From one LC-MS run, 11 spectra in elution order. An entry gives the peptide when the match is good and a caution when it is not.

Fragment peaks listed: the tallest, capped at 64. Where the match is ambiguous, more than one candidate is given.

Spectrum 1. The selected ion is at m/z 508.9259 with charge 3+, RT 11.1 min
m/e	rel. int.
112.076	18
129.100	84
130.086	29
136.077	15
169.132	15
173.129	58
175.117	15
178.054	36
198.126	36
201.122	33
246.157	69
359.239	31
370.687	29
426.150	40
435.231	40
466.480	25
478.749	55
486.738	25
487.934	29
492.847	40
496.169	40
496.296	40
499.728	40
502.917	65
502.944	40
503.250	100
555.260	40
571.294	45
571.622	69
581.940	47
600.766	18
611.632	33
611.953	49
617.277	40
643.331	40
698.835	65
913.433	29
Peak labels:
175.117	y1+
246.157	y2+
359.239	y3+
496.296	y4+
913.433	y7+
600.766	y10++
698.835	y12++
502.917	parent-H2O+++
503.250	parent-NH3+++
Interpretation: KPVTDAE(+14.02)NC(+57.02)HLAR, 0.75; KPVTD(+14.02)AENC(+57.02)HLAR, 0.10

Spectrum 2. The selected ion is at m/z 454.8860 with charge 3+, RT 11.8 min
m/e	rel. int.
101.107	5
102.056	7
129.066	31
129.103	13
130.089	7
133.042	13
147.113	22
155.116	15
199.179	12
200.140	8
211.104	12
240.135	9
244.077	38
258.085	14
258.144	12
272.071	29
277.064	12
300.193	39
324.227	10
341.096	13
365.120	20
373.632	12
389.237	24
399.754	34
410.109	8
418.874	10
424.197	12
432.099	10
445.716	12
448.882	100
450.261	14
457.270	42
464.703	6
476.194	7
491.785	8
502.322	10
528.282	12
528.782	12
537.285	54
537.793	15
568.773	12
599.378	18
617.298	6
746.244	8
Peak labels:
147.113	y1+
389.237	y3+
502.322	y4+
599.378	y5+
300.193	y5++
457.270	y7++
537.285	y8++
617.298	y9++
129.103	y1-H2O+
130.089	y1-NH3+
258.144	y2-H2O+
528.282	y8-H2O++
528.782	y8-NH3++
272.071	b2-H2O+
432.099	b3-H2O+
373.632	b5-H2O++
102.056	a1+
448.882	parent-H2O+++
324.227	PLL internal
101.107	imm(K)
133.042	imm(C(cam))
Interpretation: EC(+57.02)C(+57.02)EK(+57.02)PLLEK, 0.45; EC(+57.02)C(+57.02)E(+57.02)KPLLEK, 0.30

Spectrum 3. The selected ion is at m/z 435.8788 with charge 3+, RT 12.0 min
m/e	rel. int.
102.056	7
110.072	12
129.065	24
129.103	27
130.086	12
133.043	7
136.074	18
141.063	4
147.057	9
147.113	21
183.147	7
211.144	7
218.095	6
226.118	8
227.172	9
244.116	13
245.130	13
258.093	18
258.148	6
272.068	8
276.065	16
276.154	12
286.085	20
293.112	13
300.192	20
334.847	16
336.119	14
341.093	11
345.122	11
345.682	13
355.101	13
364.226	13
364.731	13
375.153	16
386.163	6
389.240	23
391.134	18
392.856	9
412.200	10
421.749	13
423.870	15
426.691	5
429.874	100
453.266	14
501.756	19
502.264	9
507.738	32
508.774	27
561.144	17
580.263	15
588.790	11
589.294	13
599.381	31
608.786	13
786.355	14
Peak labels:
147.113	y1+
276.154	y2+
389.240	y3+
599.381	y5+
300.192	y5++
508.774	y8++
588.790	y9++
580.263	b9++
129.103	y1-H2O+
130.086	y1-NH3+
258.148	y2-H2O+
272.068	b2-H2O+
561.144	b4-H2O+
345.122	b5-H2O++
102.056	a1+
429.874	parent-H2O+++
133.043	imm(C(cam))
589.294	y9++ isotope
Interpretation: EC(+57.02)C(+57.02)EKPLLEK, 0.85; EC(+57.02)C(+71.04)DKPLLEK, 0.05
Precursor mass error: +3.1 ppm | Share of listed intensity explained: 43%

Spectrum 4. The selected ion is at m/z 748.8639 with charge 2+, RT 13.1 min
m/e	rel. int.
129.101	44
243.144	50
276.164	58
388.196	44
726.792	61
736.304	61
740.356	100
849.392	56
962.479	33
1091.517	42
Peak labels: nothing assigned
Interpretation: not identified

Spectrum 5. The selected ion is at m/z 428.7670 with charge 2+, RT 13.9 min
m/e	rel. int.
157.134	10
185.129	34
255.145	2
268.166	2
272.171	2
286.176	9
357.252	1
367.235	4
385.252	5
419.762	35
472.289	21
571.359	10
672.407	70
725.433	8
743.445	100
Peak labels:
272.171	y2+
472.289	y4+
672.407	y6+
743.445	y7+
185.129	b2+
255.145	y2-NH3+
725.433	y7-H2O+
367.235	b4-H2O+
157.134	a2+
419.762	parent-H2O++
Interpretation: LASLLSPR, 0.80

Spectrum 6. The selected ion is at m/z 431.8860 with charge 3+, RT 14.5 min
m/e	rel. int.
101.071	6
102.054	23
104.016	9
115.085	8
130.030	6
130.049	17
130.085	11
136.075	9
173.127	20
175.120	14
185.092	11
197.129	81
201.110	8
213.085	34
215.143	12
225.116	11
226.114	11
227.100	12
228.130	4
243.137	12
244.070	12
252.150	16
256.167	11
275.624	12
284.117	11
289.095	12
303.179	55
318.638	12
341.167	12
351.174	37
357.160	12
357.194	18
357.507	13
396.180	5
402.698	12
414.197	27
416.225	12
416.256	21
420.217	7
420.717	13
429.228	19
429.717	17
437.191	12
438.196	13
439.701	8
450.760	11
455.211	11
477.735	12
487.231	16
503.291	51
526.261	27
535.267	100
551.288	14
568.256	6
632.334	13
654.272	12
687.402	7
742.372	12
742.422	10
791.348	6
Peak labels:
175.120	y1+
303.179	y2+
416.256	y3+
503.291	y4+
252.150	y4++
632.334	y5+
429.228	y7++
477.735	y8++
526.261	y9++
351.174	y9+++
243.137	b2+
791.348	b7+
742.372	y6-H2O+
420.217	y7-H2O++
420.717	y7-NH3++
102.054	a1+
215.143	a2+
101.071	imm(Q)
Interpretation: ELPD(-18.01)PQESIQR, 0.60; E(-18.01)LPDPQESIQR, 0.15

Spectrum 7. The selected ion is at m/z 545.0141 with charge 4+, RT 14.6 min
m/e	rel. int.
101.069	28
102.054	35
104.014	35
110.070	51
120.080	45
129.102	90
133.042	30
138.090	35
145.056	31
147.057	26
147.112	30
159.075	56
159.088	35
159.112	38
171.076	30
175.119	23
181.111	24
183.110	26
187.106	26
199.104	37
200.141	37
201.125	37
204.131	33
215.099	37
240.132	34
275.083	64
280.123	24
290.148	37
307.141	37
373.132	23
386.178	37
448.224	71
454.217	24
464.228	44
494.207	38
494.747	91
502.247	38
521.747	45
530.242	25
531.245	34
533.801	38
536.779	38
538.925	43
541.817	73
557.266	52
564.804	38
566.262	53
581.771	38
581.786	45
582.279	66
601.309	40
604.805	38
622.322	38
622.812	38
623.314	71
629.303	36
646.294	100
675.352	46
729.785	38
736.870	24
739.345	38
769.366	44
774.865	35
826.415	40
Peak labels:
147.112	y1+
204.131	y2+
494.747	y9++
581.771	y11++
646.294	y12++
464.228	y13+++
739.345	y14++
774.865	y15++
386.178	b3+
530.242	b5+
629.303	b6+
129.102	y1-H2O+
187.106	y2-NH3+
826.415	y7-H2O+
769.366	b8-H2O+
601.309	a6+
102.054	imm(E)
110.070	imm(H)
120.080	imm(F)
Interpretation: HTFSGVASVESSSGEAFH(+57.02)VGK, 0.45; HTFSGVASVESSSGE(+57.02)AFHVGK, 0.25

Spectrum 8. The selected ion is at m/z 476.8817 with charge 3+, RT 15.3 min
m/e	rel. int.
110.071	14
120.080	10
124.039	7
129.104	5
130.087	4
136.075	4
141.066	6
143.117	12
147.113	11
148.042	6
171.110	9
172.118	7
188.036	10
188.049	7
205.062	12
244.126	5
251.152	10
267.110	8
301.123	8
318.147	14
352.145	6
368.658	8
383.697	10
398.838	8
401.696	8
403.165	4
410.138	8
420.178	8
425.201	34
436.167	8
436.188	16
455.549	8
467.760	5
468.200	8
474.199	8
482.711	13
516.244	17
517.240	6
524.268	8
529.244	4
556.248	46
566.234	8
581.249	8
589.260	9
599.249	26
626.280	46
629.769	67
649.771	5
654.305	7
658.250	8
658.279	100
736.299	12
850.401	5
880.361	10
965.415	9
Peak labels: nothing assigned
Interpretation: unknown

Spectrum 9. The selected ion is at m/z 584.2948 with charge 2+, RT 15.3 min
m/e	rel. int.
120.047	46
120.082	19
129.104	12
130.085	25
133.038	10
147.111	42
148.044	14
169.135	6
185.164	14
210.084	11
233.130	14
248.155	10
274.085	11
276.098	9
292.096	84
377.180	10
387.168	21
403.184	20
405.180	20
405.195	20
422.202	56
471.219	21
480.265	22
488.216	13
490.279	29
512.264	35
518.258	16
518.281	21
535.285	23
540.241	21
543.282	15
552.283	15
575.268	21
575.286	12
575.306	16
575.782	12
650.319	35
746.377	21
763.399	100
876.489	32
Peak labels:
147.111	y1+
422.202	y3+
535.285	y4+
650.319	y5+
763.399	y6+
876.489	y7+
512.264	y8++
292.096	b3+
405.180	b4+
518.258	b5+
746.377	b7+
129.104	y1-H2O+
130.085	y1-NH3+
480.265	y8-CH4SO++
274.085	b3-H2O+
387.168	b4-H2O+
575.286	parent-H2O++
575.782	parent-NH3++
Interpretation: GSM(+15.99)ILDIC(+71.04)TK, 0.75

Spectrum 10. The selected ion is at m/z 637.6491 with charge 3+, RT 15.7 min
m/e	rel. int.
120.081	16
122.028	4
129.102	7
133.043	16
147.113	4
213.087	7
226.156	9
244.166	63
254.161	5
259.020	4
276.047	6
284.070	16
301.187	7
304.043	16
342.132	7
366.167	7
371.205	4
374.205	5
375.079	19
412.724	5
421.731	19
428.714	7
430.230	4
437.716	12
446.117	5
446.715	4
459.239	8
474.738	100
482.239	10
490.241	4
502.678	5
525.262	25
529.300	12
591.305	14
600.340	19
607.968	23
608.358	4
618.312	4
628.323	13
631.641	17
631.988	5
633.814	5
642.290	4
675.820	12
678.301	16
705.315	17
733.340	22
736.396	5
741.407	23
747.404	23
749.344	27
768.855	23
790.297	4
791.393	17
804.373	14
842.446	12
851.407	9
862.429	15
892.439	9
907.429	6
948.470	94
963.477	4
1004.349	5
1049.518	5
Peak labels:
147.113	y1+
244.166	y2+
600.340	b5+
747.404	b6+
374.205	b6++
129.102	y1-H2O+
226.156	y2-H2O+
842.446	y8-H2O+
421.731	y8-H2O++
437.716	b8-NH3++
631.641	parent-H2O+++
120.081	imm(F)
133.043	imm(C(cam))
Interpretation: KE(+57.02)TAIFGSC(+57.02)M(+15.99)PALSTPK, 0.20; K(+57.02)ETAIFGSC(+57.02)M(+15.99)PALSTPK, 0.10

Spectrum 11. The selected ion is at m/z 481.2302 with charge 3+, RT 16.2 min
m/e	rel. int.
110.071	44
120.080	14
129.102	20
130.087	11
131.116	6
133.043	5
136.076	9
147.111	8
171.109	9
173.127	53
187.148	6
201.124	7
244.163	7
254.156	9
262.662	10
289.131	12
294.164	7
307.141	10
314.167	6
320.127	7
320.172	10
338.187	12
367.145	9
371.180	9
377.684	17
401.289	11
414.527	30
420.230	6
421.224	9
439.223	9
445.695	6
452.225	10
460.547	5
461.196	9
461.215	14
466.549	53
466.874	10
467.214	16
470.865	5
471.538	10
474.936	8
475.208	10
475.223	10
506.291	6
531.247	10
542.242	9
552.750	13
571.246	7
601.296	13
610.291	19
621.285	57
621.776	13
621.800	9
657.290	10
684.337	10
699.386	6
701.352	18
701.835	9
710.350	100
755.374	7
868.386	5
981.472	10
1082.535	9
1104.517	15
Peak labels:
147.111	y1+
307.141	y2+
420.230	y3+
571.246	y4+
445.695	y7++
1104.517	y9+
552.750	y9++
621.285	y10++
414.527	y10+++
201.124	b2+
338.187	b3+
439.223	b4+
699.386	b6+
129.102	y1-H2O+
130.087	y1-NH3+
289.131	y2-H2O+
320.172	b3-H2O+
421.224	b4-H2O+
173.127	a2+
475.223	parent-H2O+++
320.127	FGD internal
110.071	imm(H)
120.080	imm(F)
133.043	imm(C(cam))
Interpretation: SLHTLFGDELC(+57.02)K + a sodium ion in place of a proton (+21.982 Da) (site open), 0.90

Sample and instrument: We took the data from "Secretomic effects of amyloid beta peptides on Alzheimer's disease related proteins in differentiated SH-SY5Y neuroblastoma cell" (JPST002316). The sample was sourced from Homo sapiens. Sample conditions: strain: SH-SY5Y; material: culture medium (secretome); differentiation: retinoic acid and BDNF; treatment: none; medium: DMEM with 10% FBS; method: nanoLC ZenoTOF 7600 DDA. The enzyme used for digestion was trypsin. How were the ions fragmented? By HCD.